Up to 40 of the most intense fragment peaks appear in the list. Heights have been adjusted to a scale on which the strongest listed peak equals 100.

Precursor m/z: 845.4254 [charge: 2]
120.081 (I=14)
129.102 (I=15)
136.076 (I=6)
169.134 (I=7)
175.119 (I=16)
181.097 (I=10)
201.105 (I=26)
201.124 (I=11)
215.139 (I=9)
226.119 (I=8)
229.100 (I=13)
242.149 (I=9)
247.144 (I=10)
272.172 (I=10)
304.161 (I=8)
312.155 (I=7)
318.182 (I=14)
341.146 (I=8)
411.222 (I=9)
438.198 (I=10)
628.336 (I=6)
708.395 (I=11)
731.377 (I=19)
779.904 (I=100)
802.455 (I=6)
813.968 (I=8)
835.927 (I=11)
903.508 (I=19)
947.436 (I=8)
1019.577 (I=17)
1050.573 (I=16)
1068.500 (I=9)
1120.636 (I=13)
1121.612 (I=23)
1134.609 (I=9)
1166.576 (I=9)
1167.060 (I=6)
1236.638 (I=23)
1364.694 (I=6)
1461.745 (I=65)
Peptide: MPPQDAFTTQWLVR (firm)
Modified residues: none; Elemental formula: C77H116N20O21S; Share of listed intensity explained: 61%; Bonds covered: 9 of 13; Precursor neutral mass: 1688.836 Da; Residues the ladder does not order: T9-V13
Labelled peaks:
- 120.081: imm F
- 175.119: y1
- 201.105: a2
- 226.119: int(PQ)
- 229.100: b2
- 341.146: int(PQD)
- 438.198: int(PPQD)
- 731.377: y12^2+
- 779.904: y13^2+
- 802.455: y6
- 903.508: y7
- 1050.573: y8
- 1121.612: y9
- 1236.638: y10
- 1364.694: y11
- 1461.745: y12

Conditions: Organism: Homo sapiens. Conditions of this sample: material: peripheral blood mononuclear cell nuclear extract; treatment: none (nuclear proteome); extract: nuclear extract, FASP digest; method: label-free, SAX fractionation; fraction: SAX pH 8. Fragmentation type: HCD.